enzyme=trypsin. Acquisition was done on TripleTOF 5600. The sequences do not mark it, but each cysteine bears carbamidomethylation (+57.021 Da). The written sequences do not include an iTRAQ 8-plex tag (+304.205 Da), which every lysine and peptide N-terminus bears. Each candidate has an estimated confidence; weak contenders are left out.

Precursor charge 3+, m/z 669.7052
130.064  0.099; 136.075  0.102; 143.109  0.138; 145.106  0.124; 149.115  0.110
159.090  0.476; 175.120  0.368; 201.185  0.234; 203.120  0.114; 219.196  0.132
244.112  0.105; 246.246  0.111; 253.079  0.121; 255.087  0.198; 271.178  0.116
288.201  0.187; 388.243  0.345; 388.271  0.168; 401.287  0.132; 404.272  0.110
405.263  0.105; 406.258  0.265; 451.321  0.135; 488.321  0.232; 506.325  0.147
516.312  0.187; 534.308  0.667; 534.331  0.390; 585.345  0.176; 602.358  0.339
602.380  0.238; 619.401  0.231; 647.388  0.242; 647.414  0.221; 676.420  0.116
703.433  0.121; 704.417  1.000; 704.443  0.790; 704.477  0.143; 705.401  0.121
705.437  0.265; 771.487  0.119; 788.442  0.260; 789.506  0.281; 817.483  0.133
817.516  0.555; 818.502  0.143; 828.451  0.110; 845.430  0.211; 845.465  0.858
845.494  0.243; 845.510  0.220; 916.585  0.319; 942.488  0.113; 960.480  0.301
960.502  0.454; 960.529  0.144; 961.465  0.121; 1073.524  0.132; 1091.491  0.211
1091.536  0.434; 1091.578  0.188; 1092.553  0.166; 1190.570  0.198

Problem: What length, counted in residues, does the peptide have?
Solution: Residues: 15.

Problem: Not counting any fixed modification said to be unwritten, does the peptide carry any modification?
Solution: No modification to report.

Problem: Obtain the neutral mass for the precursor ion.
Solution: 2006.094 Da, i.e. (m/z − 1.00728) × 3.

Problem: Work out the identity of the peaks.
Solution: 159.090 is Imm-W; 175.120 is y1; 271.178 is y2-NH3; 288.201 is y2; 401.287 is y3; 406.258 is b1; 488.321 is y4; 506.325 is a2; 516.312 is b2-H2O; 585.345 is y5-NH3; 602.358 is y5; 619.401 is a3; 647.414 is b3; 704.417 is b4; 788.442 is y6; 817.516 is b5; 828.451 is y7-NH3; 845.465 is y7; 916.585 is b6; 942.488 is y8-H2O; 960.480 is y8; 1073.524 is y9-H2O; 1091.536 is y9

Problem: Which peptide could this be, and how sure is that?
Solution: {"TQLGLVMDGWNSLIR": "secure"}

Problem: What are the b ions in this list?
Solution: b1, b3, b4, b5 and b6.

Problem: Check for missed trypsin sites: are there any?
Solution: There are none.

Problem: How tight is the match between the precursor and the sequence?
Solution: m/z (calc) = 669.7048; error = +0.6 ppm.